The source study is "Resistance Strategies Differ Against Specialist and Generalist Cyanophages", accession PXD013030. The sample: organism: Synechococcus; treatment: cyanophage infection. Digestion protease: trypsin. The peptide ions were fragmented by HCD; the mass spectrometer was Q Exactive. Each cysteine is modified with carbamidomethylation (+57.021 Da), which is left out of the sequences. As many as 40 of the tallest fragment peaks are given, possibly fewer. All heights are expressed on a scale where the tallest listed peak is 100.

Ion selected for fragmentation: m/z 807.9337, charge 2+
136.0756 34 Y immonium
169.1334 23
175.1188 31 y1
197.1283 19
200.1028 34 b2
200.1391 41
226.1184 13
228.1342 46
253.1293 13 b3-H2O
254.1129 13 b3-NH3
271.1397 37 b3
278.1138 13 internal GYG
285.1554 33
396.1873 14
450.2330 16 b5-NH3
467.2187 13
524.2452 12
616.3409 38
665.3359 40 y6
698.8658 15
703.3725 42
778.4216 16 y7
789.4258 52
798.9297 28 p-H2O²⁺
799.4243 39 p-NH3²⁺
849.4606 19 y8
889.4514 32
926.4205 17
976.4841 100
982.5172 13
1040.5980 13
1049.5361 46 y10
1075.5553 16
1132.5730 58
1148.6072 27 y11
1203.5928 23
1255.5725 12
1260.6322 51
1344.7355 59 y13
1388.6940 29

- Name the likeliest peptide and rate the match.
  QAAPVVAEAIGYGNVR (secure)
Apparently also in the isolation window: NLGAGAGVSWSPSSGLR, 2+, precursor 808.41. Ions: b2 228.13, b3 285.16, y6 616.34, y7 703.37, y8 889.45, y9 976.48, y10 1075.56, y11 1132.57, y13 1260.63, y15 1388.69